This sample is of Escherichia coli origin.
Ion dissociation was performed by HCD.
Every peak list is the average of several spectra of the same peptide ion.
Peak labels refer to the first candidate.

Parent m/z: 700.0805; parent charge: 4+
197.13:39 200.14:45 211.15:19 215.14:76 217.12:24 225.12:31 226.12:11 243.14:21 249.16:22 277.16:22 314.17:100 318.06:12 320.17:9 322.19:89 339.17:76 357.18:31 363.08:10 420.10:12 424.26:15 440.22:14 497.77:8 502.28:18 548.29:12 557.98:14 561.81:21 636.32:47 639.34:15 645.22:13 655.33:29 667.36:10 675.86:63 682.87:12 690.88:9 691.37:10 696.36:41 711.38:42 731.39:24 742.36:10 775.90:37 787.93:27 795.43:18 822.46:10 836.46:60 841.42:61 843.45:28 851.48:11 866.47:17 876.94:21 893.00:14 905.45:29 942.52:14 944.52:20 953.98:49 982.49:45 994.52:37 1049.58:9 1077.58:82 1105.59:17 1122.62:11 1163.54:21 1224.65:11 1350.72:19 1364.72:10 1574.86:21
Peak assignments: 502.28 = y4, 639.34 = y5, 320.17 = y5^2, 696.36 = y6, 795.43 = y7, 866.47 = y8, 994.52 = y10, 497.77 = y10^2, 1122.62 = y11, 561.81 = y11^2, 1350.72 = y13, 675.86 = y13^2, 711.38 = y14^2, 775.90 = y15^2, 841.42 = y16^2, 876.94 = y17^2, 905.45 = y18^2, 953.98 = y19^2, 636.32 = y19^3, 982.49 = y20^2, 655.33 = y20^3, 742.36 = y23^3, 243.14 = b2, 357.18 = b3, 1105.59 = y11-17, 225.12 = b2-18, 339.17 = b3-18, 215.14 = a2, 226.12 = int(PGA)
Candidate: ELNICTGCGPGAMEAPMKGAAVGHAQQR, probability 99%
Modified residues: none | Intensity explained: 51% | From protein: Pyrimidine/purine nucleotide 5'-monophosphate nucleosidase (ppnN, P0ADR8) | Taxon: Escherichia coli